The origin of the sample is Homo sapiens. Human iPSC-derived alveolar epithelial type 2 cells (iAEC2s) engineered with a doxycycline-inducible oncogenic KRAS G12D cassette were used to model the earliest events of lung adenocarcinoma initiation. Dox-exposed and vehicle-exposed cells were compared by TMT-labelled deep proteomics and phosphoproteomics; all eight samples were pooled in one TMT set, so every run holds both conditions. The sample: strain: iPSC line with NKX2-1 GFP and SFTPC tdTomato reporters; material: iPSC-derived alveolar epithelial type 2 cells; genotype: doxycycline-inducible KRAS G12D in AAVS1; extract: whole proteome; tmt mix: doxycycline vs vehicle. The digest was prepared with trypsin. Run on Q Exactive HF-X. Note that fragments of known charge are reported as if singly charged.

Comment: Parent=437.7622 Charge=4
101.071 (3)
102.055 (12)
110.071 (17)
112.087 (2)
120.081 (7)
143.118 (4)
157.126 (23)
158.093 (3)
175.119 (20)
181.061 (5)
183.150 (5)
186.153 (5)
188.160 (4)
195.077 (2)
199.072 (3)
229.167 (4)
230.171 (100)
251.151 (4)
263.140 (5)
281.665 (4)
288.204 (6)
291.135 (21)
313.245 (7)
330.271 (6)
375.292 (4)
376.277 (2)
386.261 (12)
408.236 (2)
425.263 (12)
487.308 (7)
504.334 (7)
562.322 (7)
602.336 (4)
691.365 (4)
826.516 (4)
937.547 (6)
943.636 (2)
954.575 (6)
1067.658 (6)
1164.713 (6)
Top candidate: (tmt)-IRDVINVFHHLR (90%)
Mods: a TMT 6/10/11-plex tag on the N-terminus; Chemical formula: C77[13C]4H131N24[15N]O18; Mass error: -0.7 ppm; Intensity explained: 50%; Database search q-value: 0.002; Precursor neutral mass: 1747.020 Da
Fragment matches:
* 230.171 = tag ion
* 175.119 = y(1)
* 110.071 = imm H
* 425.263 = y(3)
* 120.081 = imm F
* 562.322 = y(4)
* 288.204 = y(2)
* 281.665 = y(4)^2
* 158.093 = y(1)-17
* 112.087 = imm R-17
* 408.236 = y(3)-17